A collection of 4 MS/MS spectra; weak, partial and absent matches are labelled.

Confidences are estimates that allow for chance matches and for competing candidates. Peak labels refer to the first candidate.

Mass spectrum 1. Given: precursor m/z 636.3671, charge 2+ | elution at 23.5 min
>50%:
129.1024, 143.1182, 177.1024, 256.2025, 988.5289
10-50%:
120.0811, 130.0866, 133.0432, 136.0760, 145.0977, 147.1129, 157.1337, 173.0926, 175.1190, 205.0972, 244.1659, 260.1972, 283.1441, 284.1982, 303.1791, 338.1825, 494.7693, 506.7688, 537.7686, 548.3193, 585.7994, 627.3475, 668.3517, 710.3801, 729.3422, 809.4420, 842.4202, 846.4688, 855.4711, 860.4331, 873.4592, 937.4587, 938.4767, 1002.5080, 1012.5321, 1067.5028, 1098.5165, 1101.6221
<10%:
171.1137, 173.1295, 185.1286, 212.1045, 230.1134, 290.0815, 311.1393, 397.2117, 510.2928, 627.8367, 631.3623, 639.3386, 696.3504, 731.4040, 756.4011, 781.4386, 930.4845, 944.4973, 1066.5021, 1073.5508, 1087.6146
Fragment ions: 143.1182 = a1; 988.5289 = y8; 256.2025 = a2; 129.1024 = y1-H2O; 147.1129 = y1; 860.4331 = y7; 260.1972 = y2; 1101.6221 = y9; 1012.5321 = b8; 842.4202 = y7-H2O; 627.3475 = prec-H2O++; 284.1982 = b2; 130.0866 = y1-NH3; 506.7688 = b8++; 494.7693 = y8++; 171.1137 = b1; 731.4040 = y6
First choice: (+57.02)-IIKEEINDIK, probability 80%; something else, probability 20%

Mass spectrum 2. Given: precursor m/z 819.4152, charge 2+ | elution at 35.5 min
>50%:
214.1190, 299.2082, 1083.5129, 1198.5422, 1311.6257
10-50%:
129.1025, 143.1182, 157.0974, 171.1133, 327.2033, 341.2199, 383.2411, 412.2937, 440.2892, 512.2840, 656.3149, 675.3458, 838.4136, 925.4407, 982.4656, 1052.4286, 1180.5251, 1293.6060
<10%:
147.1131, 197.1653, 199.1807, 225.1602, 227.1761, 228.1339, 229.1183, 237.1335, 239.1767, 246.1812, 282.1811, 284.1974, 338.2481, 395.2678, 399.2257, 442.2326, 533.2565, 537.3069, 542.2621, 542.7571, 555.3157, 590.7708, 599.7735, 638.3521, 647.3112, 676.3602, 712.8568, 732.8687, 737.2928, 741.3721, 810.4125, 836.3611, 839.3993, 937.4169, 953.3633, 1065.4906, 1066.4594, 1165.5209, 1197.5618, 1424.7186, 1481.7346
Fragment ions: 1198.5422 = y10; 1311.6257 = y11; 214.1190 = b3; 299.2082 = a4; 1083.5129 = y9; 982.4656 = y8; 327.2033 = b4; 129.1025 = a2; 383.2411 = y3; 412.2937 = a5; 143.1182 = internal-GL-CO; 925.4407 = y7; 157.0974 = b2; 675.3458 = y5; 838.4136 = y6; 656.3149 = y11++; 1180.5251 = y10-H2O; 512.2840 = y4; 171.1133 = internal-GL; 440.2892 = b5; 1293.6060 = y11-H2O; 1481.7346 = y13; 147.1131 = y1; 741.3721 = y13++; 246.1812 = y2; 284.1974 = internal-GLL; 237.1335 = internal-HV; 810.4125 = prec-H2O++; 399.2257 = internal-GLLN(+0.98); 647.3112 = y11-H2O++; 638.3521 = b7-H2O; 199.1807 = internal-LL-CO; 542.2621 = y9++; 533.2565 = y9-H2O++; 599.7735 = y10++; 712.8568 = y12++; 537.3069 = b6-H2O; 555.3157 = b6; 227.1761 = internal-LL; 229.1183 = internal-LN(+0.98); 590.7708 = y10-H2O++; 1424.7186 = y12
First choice: GVGLLN(+0.98)TGSYYEHVK, probability 99%

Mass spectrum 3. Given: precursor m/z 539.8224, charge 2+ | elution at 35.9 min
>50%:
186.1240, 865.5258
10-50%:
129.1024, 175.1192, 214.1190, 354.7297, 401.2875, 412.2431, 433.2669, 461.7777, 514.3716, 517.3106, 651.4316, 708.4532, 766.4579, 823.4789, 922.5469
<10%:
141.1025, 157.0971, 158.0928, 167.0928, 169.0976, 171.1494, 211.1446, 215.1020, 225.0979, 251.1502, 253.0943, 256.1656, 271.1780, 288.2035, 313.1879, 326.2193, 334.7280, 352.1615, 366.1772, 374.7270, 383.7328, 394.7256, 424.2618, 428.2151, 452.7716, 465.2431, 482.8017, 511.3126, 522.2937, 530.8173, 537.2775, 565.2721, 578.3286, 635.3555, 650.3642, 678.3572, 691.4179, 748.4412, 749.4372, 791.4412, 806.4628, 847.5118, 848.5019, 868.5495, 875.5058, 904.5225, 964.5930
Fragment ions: 186.1240 = a2; 865.5258 = y7; 766.4579 = y6; 214.1190 = b2; 651.4316 = y5; 514.3716 = y4; 175.1192 = y1; 433.2669 = y7++; 401.2875 = y3; 326.2193 = y5++; 565.2721 = b5; 791.4412 = b7; 288.2035 = y2; 482.8017 = y8++; 678.3572 = b6; 530.8173 = prec-H2O++; 383.7328 = y6++; 537.2775 = a5; 904.5225 = b8; 650.3642 = a6; 313.1879 = b3; 452.7716 = b8++; 848.5019 = y7-NH3; 424.2618 = y7-H2O++; 847.5118 = y7-H2O; 352.1615 = internal-VDH; 271.1780 = y2-NH3; 465.2431 = internal-VDHL; 158.0928 = y1-NH3; 749.4372 = y6-NH3; 964.5930 = y8; 253.0943 = internal-DH; 748.4412 = y6-H2O; 215.1020 = internal-VD; 366.1772 = internal-DHL; 251.1502 = internal-HL; 374.7270 = y6-H2O++; 428.2151 = b4; 225.0979 = internal-DH-CO
First choice: (+57.02)-GVVDHLLLR, probability 80%; something else, probability 20%

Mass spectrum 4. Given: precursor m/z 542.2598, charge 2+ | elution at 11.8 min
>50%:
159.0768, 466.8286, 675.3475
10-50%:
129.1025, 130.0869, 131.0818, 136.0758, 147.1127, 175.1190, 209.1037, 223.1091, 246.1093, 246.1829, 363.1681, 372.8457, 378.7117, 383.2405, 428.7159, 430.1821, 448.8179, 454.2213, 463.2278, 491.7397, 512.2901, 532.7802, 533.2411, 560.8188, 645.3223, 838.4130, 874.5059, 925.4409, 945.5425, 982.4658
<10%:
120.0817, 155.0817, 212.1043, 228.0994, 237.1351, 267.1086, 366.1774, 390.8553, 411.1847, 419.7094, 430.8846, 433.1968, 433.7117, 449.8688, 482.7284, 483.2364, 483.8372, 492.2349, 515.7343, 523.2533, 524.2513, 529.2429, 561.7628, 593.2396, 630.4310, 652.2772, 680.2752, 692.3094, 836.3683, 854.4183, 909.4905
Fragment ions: 675.3475 = y5; 159.0768 = b2; 838.4130 = y6; 925.4409 = y7; 136.0758 = imm(Y); 131.0818 = a2; 982.4658 = y8; 246.1093 = b3; 383.2405 = y3; 129.1025 = y1-H2O; 147.1127 = y1; 512.2901 = y4; 491.7397 = y8++; 463.2278 = y7++; 246.1829 = y2; 454.2213 = y7-H2O++; 130.0869 = y1-NH3; 529.2429 = internal-YEHV; 419.7094 = y6++; 228.0994 = b3-H2O; 482.7284 = y8-H2O++; 237.1351 = internal-HV; 267.1086 = internal-EH; 366.1774 = internal-EHV; 593.2396 = internal-YYEH
First choice: TGSYYEHVK, probability 99%

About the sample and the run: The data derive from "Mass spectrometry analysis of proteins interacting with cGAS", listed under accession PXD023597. The biological source of the sample is Homo sapiens. The sample: strain: HEK293A; material: cell lysate immunoprecipitate; extract: S-protein agarose pull-down, SDS-PAGE gel slices, trypsin digest. Enzyme: trypsin. Acquired on LTQ Orbitrap Elite with HCD.